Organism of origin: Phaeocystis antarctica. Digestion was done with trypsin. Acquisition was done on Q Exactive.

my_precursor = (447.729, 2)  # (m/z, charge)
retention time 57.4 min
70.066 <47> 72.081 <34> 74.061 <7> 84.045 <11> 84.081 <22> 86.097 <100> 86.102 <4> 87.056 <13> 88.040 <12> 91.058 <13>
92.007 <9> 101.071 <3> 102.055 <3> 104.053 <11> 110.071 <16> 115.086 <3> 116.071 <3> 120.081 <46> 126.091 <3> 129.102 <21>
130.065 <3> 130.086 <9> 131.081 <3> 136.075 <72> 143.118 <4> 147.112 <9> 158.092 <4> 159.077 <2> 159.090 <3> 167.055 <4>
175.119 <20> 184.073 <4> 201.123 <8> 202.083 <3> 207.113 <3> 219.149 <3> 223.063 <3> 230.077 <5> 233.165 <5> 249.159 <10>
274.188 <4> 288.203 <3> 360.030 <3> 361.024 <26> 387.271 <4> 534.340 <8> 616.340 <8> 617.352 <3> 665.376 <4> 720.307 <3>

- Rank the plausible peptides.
  NDMFLVR [99%]

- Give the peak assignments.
  86.097 is L/I immonium, 120.081 is F immonium, 72.081 is V immonium, 175.119 is y1, 87.056 is a1, 88.040 is D immonium, 104.053 is M immonium, 534.340 is y4, 230.077 is b2, 665.376 is y5, 387.271 is y3, 274.188 is y2, 158.092 is y1-17, 202.083 is a2